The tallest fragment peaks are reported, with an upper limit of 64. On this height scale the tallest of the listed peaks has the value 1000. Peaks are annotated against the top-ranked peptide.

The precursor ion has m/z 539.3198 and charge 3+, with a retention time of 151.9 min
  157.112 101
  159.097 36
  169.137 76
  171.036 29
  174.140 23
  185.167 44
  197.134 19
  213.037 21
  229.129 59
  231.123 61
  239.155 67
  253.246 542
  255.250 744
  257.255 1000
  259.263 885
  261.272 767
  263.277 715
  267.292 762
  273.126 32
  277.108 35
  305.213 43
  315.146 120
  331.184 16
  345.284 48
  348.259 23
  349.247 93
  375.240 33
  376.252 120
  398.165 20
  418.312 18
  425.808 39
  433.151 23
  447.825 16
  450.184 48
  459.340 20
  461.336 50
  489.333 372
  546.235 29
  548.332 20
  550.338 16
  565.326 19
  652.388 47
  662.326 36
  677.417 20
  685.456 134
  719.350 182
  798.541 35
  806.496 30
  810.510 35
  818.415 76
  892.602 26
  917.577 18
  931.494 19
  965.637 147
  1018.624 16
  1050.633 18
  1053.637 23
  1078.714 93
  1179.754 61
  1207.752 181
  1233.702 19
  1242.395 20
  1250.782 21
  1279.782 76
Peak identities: 450.184 = y3+ +C(cam)DR, 662.326 = y5+ +VL, 719.350 = y6+ +G, 818.415 = y7+ +V, 931.494 = y8+ +L, 376.252 = b1+ +(tmtpro)-A, 489.333 = b2+ +I, 685.456 = b4+ +PV, 798.541 = b5+ +L, 433.151 = y3-NH3+, 546.235 = y4-NH3+, 273.126 = y4-H2O++, 348.259 = a1+, 461.336 = a2+, 305.213 = whole tag
Candidate peptides:
  (tmtpro)-AIPVLVGVLC(cam)DR (90%)
Modified residues: a TMTpro tag on the N-terminus and carbamidomethylation on C10
Formula: C66[13C]7H127N17[15N]2O19S
Matched intensity: 14%
Residues the ladder does not order: P3-V4, V8-L9, C10-R12

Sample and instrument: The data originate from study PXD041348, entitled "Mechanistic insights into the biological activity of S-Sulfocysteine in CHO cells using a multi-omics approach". The sample was sourced from Cricetulus griseus. The sample: run type: fraction series; strain: CHO-K1 GS; material: cells; extract: tryptic peptides, high pH reversed-phase fraction; fraction: fraction 4. The digest was prepared with trypsin. Recorded on timsTOF Pro.